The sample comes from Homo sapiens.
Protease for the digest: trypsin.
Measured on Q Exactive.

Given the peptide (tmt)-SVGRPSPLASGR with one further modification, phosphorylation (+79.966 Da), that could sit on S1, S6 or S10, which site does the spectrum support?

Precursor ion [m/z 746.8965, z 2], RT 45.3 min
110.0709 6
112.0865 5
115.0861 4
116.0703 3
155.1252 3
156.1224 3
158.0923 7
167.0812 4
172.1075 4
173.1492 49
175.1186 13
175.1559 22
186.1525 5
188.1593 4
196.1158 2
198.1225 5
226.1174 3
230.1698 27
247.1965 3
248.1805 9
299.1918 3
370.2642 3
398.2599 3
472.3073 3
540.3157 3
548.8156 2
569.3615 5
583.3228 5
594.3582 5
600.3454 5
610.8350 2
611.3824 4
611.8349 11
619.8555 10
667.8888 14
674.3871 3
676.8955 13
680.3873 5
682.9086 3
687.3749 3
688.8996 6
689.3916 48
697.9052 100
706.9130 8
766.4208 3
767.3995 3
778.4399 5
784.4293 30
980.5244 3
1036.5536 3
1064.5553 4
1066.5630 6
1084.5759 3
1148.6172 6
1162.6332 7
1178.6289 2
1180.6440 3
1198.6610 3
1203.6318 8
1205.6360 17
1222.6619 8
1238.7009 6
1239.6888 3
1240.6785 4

There is a fit between y_11²⁺ at 548.8156, y_7 at 687.3749 and y_8 at 784.4293 and S1, and none between y_11²⁺ at 548.8156, y_7 at 687.3749 and y_8 at 784.4293 and S6. The observation of y_6 at 600.3454, y_7 at 687.3749 and y_8 at 784.4293 is consistent with S1 and inconsistent with S10. Localized to S1: (tmt)-S(ph)VGRPSPLASGR.

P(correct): 99%
Fragment assignments:
112.0865	Imm-R-NH3
158.0923	y_1-NH3
175.1186	y_1
230.1698	cleaved tag
398.2599	b_2-H3PO4
548.8156	y_11²⁺
583.3228	y_6-NH3
600.3454	y_6
611.3824	b_4-H3PO4
687.3749	y_7
697.9052	p-H3PO4²⁺
766.4208	y_8-H2O
767.3995	y_8-NH3
784.4293	y_8
980.5244	y_10-NH3